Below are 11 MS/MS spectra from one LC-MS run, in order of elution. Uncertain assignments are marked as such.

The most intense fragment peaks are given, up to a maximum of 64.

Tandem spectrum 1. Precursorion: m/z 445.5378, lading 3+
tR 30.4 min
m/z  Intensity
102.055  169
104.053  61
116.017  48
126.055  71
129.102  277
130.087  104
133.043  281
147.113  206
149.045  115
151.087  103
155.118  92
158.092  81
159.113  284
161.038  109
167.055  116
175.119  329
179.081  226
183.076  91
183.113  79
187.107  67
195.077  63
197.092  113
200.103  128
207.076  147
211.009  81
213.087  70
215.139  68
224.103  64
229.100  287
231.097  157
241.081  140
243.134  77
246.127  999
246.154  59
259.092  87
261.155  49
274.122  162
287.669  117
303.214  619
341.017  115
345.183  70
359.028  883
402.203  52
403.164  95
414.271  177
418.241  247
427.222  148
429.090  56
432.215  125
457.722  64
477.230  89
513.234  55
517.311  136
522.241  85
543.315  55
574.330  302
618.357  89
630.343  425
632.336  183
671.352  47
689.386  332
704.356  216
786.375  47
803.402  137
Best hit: C[Carbamidomethyl]LEENN[Deamidated]GVDKR
Confidence: 0.90
Next best: C[Carbamidomethyl]LEEN[Deamidated]NGVDKR (0.05)
Molecular formula: C52H87N17O22S
Share of listed intensity explained: 38%
Cleavages seen: 9 of 10
Fragment assignments, assuming the first:
246.127  a_2
303.214  y_2
175.119  y_1
574.330  y_5
133.043  a_1
418.241  y_3
102.055  imm(E)
274.122  b_2
803.402  y_7
517.311  y_4
287.669  y_5++
403.164  b_3
522.241  y_9-H2O++
158.092  y_1-NH3
345.183  y_6++
457.722  y_8-H2O++
402.203  y_7++
671.352  y_6-H2O
786.375  y_7-NH3

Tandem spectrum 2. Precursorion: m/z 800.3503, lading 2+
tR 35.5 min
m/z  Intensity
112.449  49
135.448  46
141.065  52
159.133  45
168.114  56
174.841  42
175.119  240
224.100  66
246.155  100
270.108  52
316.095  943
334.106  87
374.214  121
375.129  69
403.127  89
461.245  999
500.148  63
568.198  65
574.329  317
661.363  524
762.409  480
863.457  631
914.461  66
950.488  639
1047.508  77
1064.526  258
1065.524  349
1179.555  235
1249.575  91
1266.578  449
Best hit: EGM[Oxidation]SN[Deamidated]NSTTSISQAR
Confidence: 0.60
Next best: EGM[Oxidation]SNN[Deamidated]STTSISQAR (0.40)
From protein: Guanine nucleotide-binding protein G(I)/G(S)/G(O) subunit gamma-4 (Gng4, P50153)
Fragment assignments, assuming the first:
461.245  y_4
316.095  b_3-H2O
950.488  y_9
863.457  y_8
661.363  y_6
762.409  y_7
1266.578  y_12
574.329  y_5
1064.526  y_10
175.119  y_1
1179.555  y_11
374.214  y_3
246.155  y_2
1249.575  y_12-NH3
403.127  b_4-H2O
334.106  b_3
1047.508  y_10-NH3
270.108  b_3-CH4SO

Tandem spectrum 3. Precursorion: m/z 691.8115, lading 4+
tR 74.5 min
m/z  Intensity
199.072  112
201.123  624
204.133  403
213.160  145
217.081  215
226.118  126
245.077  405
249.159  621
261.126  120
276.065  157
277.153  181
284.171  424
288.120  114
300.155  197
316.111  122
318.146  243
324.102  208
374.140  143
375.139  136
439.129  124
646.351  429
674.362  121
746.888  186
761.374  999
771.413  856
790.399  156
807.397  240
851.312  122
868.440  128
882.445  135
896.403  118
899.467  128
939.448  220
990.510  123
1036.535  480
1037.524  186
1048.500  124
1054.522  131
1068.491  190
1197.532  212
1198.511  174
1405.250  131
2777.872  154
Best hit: TVYC[Carbamidomethyl]DETADESSGVNVHQPTAFAHK picked at isotope +1
Confidence: 0.90
Molecular formula: C117H175N33O43S
Share of listed intensity explained: 36%
Cleavages seen: 8 of 24
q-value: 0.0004
From protein: Autophagy-related protein 2 homolog B (Atg2b, Q80XK6)
Fragment assignments:
771.413  y_7
201.123  b_2
1036.535  y_9
284.171  y_2
939.448  y_18-NH3++
746.888  y_14++
790.399  y_15++
882.445  y_8-NH3
899.467  y_8
439.129  YC[Carbamidomethyl]D internal
851.312  b_7-H2O
316.111  ADE internal
674.362  y_6
288.120  TAD internal

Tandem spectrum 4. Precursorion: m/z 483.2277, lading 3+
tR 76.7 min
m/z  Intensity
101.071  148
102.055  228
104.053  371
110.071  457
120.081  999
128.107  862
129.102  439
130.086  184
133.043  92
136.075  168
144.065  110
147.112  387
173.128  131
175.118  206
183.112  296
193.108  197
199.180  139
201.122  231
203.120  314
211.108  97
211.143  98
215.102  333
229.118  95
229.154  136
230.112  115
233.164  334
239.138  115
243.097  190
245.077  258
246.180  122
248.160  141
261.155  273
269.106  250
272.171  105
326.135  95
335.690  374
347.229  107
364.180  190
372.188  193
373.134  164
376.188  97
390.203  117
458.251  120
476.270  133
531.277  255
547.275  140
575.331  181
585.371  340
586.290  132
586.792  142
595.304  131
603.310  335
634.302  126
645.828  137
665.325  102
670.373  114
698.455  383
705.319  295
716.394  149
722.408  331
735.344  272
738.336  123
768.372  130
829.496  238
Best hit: EVDEQMLNVQ[Deamidated]NK
Confidence: 0.80
Next best: EVDEQMLNVQN[Deamidated]K (0.05); EVDEQMLN[Deamidated]VQNK (0.05)
Fragment assignments, assuming the first:
129.102  y_1-H2O
147.112  y_1
104.053  imm(M)
603.310  y_5
261.155  y_2
201.122  a_2
102.055  a_1
372.188  y_3-H2O
130.086  y_1-NH3
716.394  y_6
101.071  imm(Q)
211.108  b_2-H2O
229.118  b_2
326.135  b_3-H2O

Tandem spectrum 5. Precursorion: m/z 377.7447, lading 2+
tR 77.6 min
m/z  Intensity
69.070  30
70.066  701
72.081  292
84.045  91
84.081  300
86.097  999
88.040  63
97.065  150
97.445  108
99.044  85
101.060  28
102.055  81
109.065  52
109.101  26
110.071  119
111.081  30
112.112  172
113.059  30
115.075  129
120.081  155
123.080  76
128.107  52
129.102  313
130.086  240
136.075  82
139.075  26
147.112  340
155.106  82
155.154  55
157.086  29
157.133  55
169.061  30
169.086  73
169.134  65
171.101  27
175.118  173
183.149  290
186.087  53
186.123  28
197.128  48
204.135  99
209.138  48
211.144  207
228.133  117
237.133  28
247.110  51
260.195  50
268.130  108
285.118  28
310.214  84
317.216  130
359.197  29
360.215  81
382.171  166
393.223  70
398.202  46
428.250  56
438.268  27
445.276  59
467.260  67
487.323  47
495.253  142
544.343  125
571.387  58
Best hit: [Delta:H(2)C(2)]-LAVQIGK
Confidence: 0.85
Share of listed intensity explained: 52%
Cleavages seen: 5 of 6
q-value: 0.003
Fragment assignments:
86.097  imm(L/I)
147.112  y_1
129.102  y_1-H2O
84.081  imm(K-NH3)
72.081  imm(V)
183.149  a_2
130.086  y_1-NH3
211.144  b_2
112.112  a_1
317.216  y_3
544.343  y_5
228.133  VQ internal
204.135  y_2
84.045  imm(Q-NH3)
310.214  b_3
445.276  y_4
428.250  y_4-NH3
186.123  y_2-H2O
438.268  b_4

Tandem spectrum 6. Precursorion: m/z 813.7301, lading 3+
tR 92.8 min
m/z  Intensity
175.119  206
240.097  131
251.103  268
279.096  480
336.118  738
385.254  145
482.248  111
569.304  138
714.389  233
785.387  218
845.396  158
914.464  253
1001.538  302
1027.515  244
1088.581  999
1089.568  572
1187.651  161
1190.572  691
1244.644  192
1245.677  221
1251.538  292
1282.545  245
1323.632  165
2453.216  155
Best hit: RFPSTGSC[Carbamidomethyl]TEAGVSSSLQNSPIR picked at isotope +1
Confidence: 0.90
Molecular formula: C100H164N32O37S
Share of listed intensity explained: 36%
Cleavages seen: 7 of 22
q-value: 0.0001
From protein: FERM domain-containing protein 4A (Frmd4a, Q8BIE6)
Fragment assignments:
1088.581  y_10
1001.538  y_9
1251.538  b_12
714.389  y_6
175.119  y_1
1244.644  y_12
1187.651  y_11
385.254  y_3
569.304  y_5-NH3

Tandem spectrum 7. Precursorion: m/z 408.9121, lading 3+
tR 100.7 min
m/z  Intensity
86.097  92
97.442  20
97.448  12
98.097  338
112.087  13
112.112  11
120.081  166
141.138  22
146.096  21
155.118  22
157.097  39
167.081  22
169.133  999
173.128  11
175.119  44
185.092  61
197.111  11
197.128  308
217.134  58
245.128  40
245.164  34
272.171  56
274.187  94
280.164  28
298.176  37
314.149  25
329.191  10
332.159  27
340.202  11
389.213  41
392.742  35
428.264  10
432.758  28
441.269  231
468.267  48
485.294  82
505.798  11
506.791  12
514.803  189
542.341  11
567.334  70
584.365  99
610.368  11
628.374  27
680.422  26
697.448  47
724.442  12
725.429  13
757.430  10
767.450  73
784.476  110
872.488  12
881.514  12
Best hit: unidentified

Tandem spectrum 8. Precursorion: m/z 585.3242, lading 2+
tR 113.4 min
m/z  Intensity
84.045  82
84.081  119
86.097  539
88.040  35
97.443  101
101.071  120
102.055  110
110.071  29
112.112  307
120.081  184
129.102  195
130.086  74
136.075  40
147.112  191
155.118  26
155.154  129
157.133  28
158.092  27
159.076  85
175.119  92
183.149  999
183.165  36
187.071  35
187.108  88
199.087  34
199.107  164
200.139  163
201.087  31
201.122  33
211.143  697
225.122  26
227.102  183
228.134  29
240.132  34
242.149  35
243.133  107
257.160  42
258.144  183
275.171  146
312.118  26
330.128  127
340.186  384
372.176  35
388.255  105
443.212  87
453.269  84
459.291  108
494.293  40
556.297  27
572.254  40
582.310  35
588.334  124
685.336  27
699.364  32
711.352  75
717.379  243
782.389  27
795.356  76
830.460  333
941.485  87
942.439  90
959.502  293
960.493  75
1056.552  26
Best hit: [Delta:H(2)C(2)]-LAELEEALQK
Confidence: 0.75
Fragment assignments:
183.149  a_2
211.143  b_2
86.097  imm(L/I)
340.186  b_3
830.460  y_7
112.112  a_1
959.502  y_8
717.379  y_6
129.102  y_1-H2O
147.112  y_1
258.144  y_2-NH3
275.171  y_2
330.128  EEA internal
588.334  y_5
101.071  imm(Q)
84.081  imm(K-NH3)
102.055  imm(E)
459.291  y_4
243.133  EL internal
388.255  y_3
941.485  y_8-H2O
443.212  AELE internal
453.269  b_4
84.045  imm(E-H2O)
711.352  b_6
130.086  y_1-NH3
257.160  y_2-H2O
582.310  b_5
372.176  ELE internal
242.149  LQ internal
699.364  y_6-H2O
201.087  AE internal
782.389  b_7
225.122  EL-H2O internal
312.118  EEA-H2O internal

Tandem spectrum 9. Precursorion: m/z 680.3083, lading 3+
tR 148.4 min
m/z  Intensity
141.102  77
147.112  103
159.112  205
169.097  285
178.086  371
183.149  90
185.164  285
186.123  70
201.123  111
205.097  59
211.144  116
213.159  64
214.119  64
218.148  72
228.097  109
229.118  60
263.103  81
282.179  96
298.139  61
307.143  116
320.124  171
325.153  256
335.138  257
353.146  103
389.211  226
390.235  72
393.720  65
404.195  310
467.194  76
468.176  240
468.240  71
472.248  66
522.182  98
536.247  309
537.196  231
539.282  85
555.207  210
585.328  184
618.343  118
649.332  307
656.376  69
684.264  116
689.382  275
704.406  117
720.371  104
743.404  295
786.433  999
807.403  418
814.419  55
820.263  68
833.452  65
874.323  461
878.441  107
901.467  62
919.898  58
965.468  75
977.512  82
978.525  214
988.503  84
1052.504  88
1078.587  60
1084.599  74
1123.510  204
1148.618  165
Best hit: [Acetyl]-YFDSFGDLSSASAIM[Oxidation]GNAK
Confidence: 0.90
Molecular formula: C89H131N21O32S
Share of listed intensity explained: 49%
Cleavages seen: 14 of 18
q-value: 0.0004
Fragment assignments:
874.323  b_7
807.403  y_8
178.086  a_1
536.247  y_5
649.332  y_6
743.404  y_8-CH4SO
335.138  b_2-H2O
325.153  a_2
468.176  b_3
537.196  b_4-H2O
389.211  y_4
555.207  b_4
320.124  FGD internal
684.264  b_5-H2O
201.123  y_2-NH3
878.441  y_9
720.371  y_7
353.146  b_2
147.112  y_1
1052.504  y_11
988.503  y_11-CH4SO
263.103  FD internal
965.468  y_10
218.148  y_2
472.248  y_5-CH4SO
901.467  y_10-CH4SO
229.118  DL internal
205.097  FG internal

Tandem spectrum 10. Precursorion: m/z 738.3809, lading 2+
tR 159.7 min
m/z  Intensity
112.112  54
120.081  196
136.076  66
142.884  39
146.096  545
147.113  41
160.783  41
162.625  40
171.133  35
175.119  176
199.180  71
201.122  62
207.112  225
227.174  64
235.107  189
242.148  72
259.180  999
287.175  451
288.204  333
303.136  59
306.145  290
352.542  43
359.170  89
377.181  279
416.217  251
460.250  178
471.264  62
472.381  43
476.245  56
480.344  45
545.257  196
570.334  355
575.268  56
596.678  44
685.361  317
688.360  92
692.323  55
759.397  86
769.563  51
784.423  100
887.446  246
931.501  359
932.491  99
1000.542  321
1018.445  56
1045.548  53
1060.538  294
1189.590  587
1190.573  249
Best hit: [Delta:H(2)C(2)]-IFEEFVDVQAPR
Confidence: 0.80
Fragment assignments:
259.180  a_2
1189.590  y_10
287.175  b_2
931.501  y_8
570.334  y_5
685.361  y_6
1060.538  y_9
416.217  b_3
120.081  imm(F)
545.257  b_4
175.119  y_1
784.423  y_7
471.264  y_4
692.323  b_5
112.112  a_1

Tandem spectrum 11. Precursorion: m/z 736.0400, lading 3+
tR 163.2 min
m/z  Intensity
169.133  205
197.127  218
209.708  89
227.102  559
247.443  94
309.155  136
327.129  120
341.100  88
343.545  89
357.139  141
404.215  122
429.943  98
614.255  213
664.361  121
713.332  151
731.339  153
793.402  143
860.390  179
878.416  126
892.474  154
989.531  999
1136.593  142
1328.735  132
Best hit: PGGDFGTVFPEIPVEFLQEK
Confidence: 0.90
Molecular formula: C104H152N22O31
Share of listed intensity explained: 80%
Cleavages seen: 8 of 19
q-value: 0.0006
From protein: Huntingtin (Htt, P42859)
Fragment assignments:
989.531  y_8
227.102  PE internal
197.127  PV internal
614.255  b_7-H2O
169.133  PV-CO internal
860.390  b_9-H2O
892.474  y_7
731.339  b_8
713.332  b_8-H2O
793.402  y_6
1328.735  y_11
878.416  b_9
404.215  y_3
664.361  y_5
327.129  b_4

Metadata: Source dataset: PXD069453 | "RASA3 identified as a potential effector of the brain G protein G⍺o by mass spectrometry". organism=Mus musculus. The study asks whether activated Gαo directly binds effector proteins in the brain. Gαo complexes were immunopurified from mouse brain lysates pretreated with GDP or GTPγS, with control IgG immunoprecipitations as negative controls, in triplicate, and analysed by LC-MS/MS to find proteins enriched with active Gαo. The sample: material: whole brain lysate immunoprecipitate; treatment: anti-Gαo IP, GDP; dose: 100 µM nucleotide; extract: gel plug in-gel tryptic digest. Peptides were generated by digestion with trypsin. Fragmentation: HCD; instrument: Q Exactive Plus.